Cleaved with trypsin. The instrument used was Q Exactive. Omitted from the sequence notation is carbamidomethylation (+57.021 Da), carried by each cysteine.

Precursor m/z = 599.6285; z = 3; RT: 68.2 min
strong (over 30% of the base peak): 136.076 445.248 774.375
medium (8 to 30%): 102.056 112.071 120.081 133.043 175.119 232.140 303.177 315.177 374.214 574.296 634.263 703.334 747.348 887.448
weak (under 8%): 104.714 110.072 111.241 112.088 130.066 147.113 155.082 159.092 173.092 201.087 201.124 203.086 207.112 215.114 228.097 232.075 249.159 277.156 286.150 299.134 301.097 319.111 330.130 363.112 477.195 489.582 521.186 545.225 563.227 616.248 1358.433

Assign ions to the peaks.
175.119 y1 +R, 232.140 y2 +G, 303.177 y3 +A, 374.214 y4 +A, 445.248 y5 +A, 574.296 y6 +E, 703.334 y7 +E, 774.375 y8 +A, 887.448 y9 +L, 319.111 b3 +ASC, 521.186 b5 +AM, 634.263 b6 +L, 747.348 b7 +I, 215.114 y2-NH3, 286.150 y3-NH3, 301.097 b3-H2O, 616.248 b6-H2O, 173.092 int. AE-CO, 201.087 int. AE, 203.086 int. AM, 232.075 int. CA, 249.159 int. IY-CO, 277.156 int. IY, 330.130 int. AEE, 363.112 int. CAM, 102.056 E immonium, 112.088 R-NH3 immonium, 133.043 C(cam) immonium, 136.076 Y immonium

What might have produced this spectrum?
ASCAMLIYLAEEAAAGR
Est. probability: 0.99

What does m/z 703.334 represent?
Peak m/z 703.334 -> y7: the last 7 residues (EEAAAGR), charge 1+.